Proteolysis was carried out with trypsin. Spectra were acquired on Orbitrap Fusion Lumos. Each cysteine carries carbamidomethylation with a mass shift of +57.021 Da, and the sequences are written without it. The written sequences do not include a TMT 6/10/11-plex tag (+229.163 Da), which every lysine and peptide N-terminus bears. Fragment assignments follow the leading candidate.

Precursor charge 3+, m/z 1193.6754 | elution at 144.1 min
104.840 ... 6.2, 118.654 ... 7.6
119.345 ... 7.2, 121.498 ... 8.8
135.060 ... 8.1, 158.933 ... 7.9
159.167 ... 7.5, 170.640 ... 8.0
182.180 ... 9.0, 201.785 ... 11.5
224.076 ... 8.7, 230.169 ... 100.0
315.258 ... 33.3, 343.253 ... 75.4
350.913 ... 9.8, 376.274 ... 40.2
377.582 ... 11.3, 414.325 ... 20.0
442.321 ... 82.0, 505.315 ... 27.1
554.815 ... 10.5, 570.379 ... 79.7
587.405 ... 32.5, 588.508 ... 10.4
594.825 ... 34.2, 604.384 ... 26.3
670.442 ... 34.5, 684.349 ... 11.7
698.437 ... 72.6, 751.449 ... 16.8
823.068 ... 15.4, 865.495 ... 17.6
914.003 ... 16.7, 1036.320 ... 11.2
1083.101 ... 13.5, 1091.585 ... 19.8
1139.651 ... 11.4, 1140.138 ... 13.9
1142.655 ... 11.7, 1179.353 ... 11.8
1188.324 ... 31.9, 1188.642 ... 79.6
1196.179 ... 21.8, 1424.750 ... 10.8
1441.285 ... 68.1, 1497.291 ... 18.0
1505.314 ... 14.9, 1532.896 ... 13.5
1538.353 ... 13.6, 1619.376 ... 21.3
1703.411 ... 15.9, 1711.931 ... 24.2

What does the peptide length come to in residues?
28 amino acid residues.

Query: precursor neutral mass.
Mass (neutral) 3578.004 Da, computed as (m/z − 1.00728) × 3.

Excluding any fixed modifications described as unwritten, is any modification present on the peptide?
Negative.

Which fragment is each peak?
376.274 = y1 +K, 505.315 = y2 +E, 604.384 = y3 +V, 751.449 = y4 +F, 865.495 = y5 +N, 1091.585 = y7 +PE, 1188.642 = y8 +P, 594.825 = y8^2, 1441.285 = y24^2, 1505.314 = y25^2 +Q, 343.253 = b1 +L, 442.321 = b2 +V, 570.379 = b3 +Q, 698.437 = b4 +Q, 914.003 = b14^2, 1083.101 = b18^2, 1139.651 = b19^2 +I, 1196.179 = b20^2 +L, 315.258 = a1, 414.325 = a2, 670.442 = a4, 230.169 = whole tag

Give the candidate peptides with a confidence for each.
  LVQQPQNASTFINRPALGILPPENFVEK (0.99)

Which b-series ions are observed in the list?
b1, b2, b3, b4, b14, b18, b19 and b20.

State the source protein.
4-aminobutyrate aminotransferase, mitochondrial (ABAT, A0ABI7WPM3), residues 115 to 142.

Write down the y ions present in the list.
y1, y2, y3, y4, y5, y7, y8, y24 and y25.

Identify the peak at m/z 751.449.
The m/z 751.449 peak is y4, meaning the last 4 residues (FVEK), charge 1+.